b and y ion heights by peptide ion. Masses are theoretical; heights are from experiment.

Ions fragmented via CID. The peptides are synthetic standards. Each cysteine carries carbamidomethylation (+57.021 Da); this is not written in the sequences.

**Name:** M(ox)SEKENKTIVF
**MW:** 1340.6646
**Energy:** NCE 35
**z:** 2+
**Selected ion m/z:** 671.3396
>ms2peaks
(235.075 40)[b2] (265.155 80)[y2] (364.117 60)[b3]
(432.200 50)[b7++] (479.286 10)[y4] (482.724 60)[b8++]
(489.785 20)[y8++] (492.212 30)[b4] (539.266 420)[b9++]
(554.306 20)[y9++] (588.800 1000)[b10++] (597.822 60)[y10++]
(607.381 40)[y5] (621.255 90)[b5] (721.424 30)[y6]
(735.298 100)[b6] (850.467 30)[y7] (863.393 130)[b7]
(964.440 50)[b8] (978.562 50)[y8] (1077.525 170)[b9]
(1176.593 10)[b10]

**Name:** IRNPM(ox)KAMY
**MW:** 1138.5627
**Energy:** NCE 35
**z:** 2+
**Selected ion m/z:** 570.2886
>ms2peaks
(182.081 41)[y1] (241.148 20)[b4++] (270.192 61)[b2]
(313.122 122)[y2] (378.713 82)[b6++] (384.159 122)[y3]
(414.231 286)[b7++] (435.696 20)[y7++] (479.752 1000)[b8++]
(481.288 41)[b4] (512.254 61)[y4] (513.747 41)[y8++]
(628.324 163)[b5] (756.419 224)[b6] (827.456 204)[b7]
(870.385 41)[y7] (958.496 20)[b8]

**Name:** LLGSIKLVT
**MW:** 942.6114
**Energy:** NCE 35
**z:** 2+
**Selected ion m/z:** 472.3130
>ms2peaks
(219.134 20)[y2] (227.175 330)[b2] (284.197 30)[b3]
(371.229 60)[b4] (412.784 220)[b8++] (415.771 20)[y8++]
(460.313 70)[y4] (484.313 30)[b5] (573.397 80)[y5]
(612.408 20)[b6] (660.429 30)[y6] (717.451 1000)[y7]
(725.492 90)[b7] (824.560 540)[b8] (830.535 30)[y8]

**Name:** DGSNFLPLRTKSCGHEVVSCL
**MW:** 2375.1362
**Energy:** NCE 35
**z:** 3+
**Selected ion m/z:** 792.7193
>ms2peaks
(260.088 10)[b3] (292.133 70)[y2] (374.131 20)[b4]
(379.165 110)[y3] (478.233 30)[y4] (521.199 70)[b5]
(577.301 20)[y5] (615.336 20)[b11++] (634.283 90)[b6]
(638.295 30)[y11++] (658.852 20)[b12++] (688.818 20)[y12++]
(706.344 90)[y6] (731.336 40)[b7] (738.867 10)[b13++]
(767.378 70)[b14++] (835.907 50)[b15++] (843.403 20)[y7]
(844.420 30)[b8] (871.937 570)[y15++] (900.424 120)[y8]
(928.479 360)[y16++] (949.963 320)[b17++] (999.497 1000)[b18++]
(1000.521 320)[b9] (1002.014 140)[y17++] (1043.013 370)[b19++]
(1059.035 150)[y18++] (1060.455 110)[y9] (1102.551 30)[y19++]
(1123.028 170)[b20++] (1147.487 20)[y10]

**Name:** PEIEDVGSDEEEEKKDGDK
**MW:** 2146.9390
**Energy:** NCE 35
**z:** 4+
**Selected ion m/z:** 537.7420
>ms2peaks
(227.103 30)[b2] (319.161 30)[y3] (340.187 20)[b3]
(345.693 20)[y6++] (402.854 10)[y10+++] (410.214 20)[y7++]
(441.197 40)[y11+++] (469.229 50)[b4] (470.207 140)[y12+++]
(474.735 10)[y8++] (489.214 500)[y13+++] (522.237 90)[y14+++]
(560.580 20)[y15+++] (584.256 540)[b5] (603.778 70)[y10++]
(610.602 10)[b16+++] (629.609 10)[b17+++] (641.289 60)[y17+++]
(661.291 180)[y11++] (667.952 70)[b18+++] (683.325 90)[b6]
(684.303 50)[y18+++] (704.807 290)[y12++] (733.318 1000)[y13++]
(740.346 40)[b7] (840.366 30)[y15++]

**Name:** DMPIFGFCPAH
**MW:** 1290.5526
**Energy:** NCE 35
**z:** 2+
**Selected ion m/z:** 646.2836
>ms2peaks
(247.075 10)[b2] (324.167 40)[y3] (344.127 20)[b3]
(457.212 40)[b4] (484.197 60)[y4] (523.250 1000)[y9++]
(588.770 30)[y10++] (604.280 100)[b5] (631.266 80)[y5]
(661.301 20)[b6] (688.287 150)[y6] (808.370 60)[b7]
(835.356 130)[y7] (948.440 10)[y8] (968.400 40)[b8]
(1045.492 60)[y9] (1136.490 20)[b10]

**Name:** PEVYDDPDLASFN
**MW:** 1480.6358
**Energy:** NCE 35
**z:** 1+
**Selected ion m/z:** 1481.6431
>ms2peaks
(489.234 50)[b4] (604.261 280)[b5] (719.288 670)[b6]
(763.362 840)[y7] (816.341 40)[b7] (878.389 130)[y8]
(931.368 370)[b8] (993.416 20)[y9] (1044.452 690)[b9]
(1115.489 1000)[b10] (1156.479 130)[y10] (1202.521 350)[b11]
(1255.548 80)[y11] (1349.590 590)[b12]

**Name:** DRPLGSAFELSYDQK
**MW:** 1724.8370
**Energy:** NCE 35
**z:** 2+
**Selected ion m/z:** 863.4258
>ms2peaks
(272.135 20)[b2] (275.171 60)[y2] (390.198 40)[y3]
(482.272 20)[b4] (553.262 40)[y4] (587.299 10)[b11++]
(622.793 10)[y11++] (626.326 10)[b6] (640.294 100)[y5]
(668.830 10)[b12++] (697.363 40)[b7] (726.344 10)[b13++]
(727.862 30)[y13++] (753.378 110)[y6] (790.373 20)[b14++]
(805.912 1000)[y14++] (844.431 70)[b8] (882.420 20)[y7]
(973.474 180)[b9] (1029.489 30)[y8] (1086.558 190)[b10]
(1100.526 20)[y9] (1173.590 80)[b11] (1244.579 20)[y11]
(1336.653 170)[b12] (1451.680 570)[b13] (1454.716 110)[y13]
(1579.739 70)[b14]

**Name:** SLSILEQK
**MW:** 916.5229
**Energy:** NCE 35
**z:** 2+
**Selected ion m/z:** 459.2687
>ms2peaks
(201.123 300)[b2] (275.171 30)[y2] (288.155 60)[b3]
(359.211 30)[y6++] (401.239 30)[b4] (404.214 130)[y3]
(415.753 20)[y7++] (514.324 60)[b5] (517.298 170)[y4]
(630.382 90)[y5] (643.366 20)[b6] (717.414 1000)[y6]
(771.425 20)[b7]

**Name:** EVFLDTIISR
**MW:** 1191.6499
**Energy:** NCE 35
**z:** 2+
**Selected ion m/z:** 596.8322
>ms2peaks
(175.119 50)[y1] (229.118 180)[b2] (262.151 420)[y2]
(375.235 730)[y3] (376.187 380)[b3] (482.777 540)[y8++]
(488.319 350)[y4] (489.271 180)[b4] (532.311 30)[y9++]
(589.367 420)[y5] (604.298 20)[b5] (704.394 1000)[y6]
(705.345 260)[b6] (817.478 410)[y7] (818.429 180)[b7]
(931.513 110)[b8] (964.546 700)[y8] (1018.546 50)[b9]